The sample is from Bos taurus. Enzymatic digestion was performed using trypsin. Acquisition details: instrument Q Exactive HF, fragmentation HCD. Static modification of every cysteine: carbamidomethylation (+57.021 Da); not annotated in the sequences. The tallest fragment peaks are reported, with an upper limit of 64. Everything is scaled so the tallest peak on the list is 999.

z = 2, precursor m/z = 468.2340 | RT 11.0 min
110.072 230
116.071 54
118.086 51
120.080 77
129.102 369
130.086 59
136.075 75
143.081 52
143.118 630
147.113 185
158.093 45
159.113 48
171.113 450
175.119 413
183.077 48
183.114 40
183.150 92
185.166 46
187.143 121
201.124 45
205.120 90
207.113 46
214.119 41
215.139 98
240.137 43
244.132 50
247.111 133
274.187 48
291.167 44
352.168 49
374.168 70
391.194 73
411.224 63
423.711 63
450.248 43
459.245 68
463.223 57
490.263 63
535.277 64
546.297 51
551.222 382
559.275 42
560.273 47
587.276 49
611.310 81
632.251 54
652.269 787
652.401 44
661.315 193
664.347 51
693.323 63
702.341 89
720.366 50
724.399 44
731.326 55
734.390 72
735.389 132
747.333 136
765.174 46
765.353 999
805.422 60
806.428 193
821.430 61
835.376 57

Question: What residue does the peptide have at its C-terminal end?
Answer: Arginine [R].

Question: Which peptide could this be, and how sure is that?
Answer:
1) AVLTCSER | 99%

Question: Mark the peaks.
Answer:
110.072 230 ?
116.071 54 ?
118.086 51 ?
120.080 77 ?
129.102 369 ?
130.086 59 ?
136.075 75 ?
143.081 52 ?
143.118 630 a_2
147.113 185 ?
158.093 45 y_1-NH3
159.113 48 ?
171.113 450 b_2
175.119 413 y_1
183.077 48 ?
183.114 40 ?
183.150 92 ?
185.166 46 ?
187.143 121 internal LT-CO
201.124 45 ?
205.120 90 ?
207.113 46 ?
214.119 41 ?
215.139 98 internal LT
240.137 43 ?
244.132 50 ?
247.111 133 ?
274.187 48 ?
291.167 44 ?
352.168 49 ?
374.168 70 y_3-NH3
391.194 73 y_3
411.224 63 ?
423.711 63 y_7-H2O^2
450.248 43 ?
459.245 68 ?
463.223 57 ?
490.263 63 ?
535.277 64 ?
546.297 51 ?
551.222 382 y_4
559.275 42 ?
560.273 47 ?
587.276 49 ?
611.310 81 ?
632.251 54 ?
652.269 787 y_5
652.401 44 ?
661.315 193 ?
664.347 51 ?
693.323 63 ?
702.341 89 ?
720.366 50 ?
724.399 44 ?
731.326 55 ?
734.390 72 ?
735.389 132 ?
747.333 136 ?
765.174 46 ?
765.353 999 y_6
805.422 60 ?
806.428 193 ?
821.430 61 ?
835.376 57 ?

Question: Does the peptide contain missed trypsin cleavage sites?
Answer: It has none.

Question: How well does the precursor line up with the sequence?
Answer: Theoretical m/z = 468.2344, thus error = -0.8 ppm.

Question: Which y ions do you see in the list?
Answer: y1, y3, y4, y5 and y6.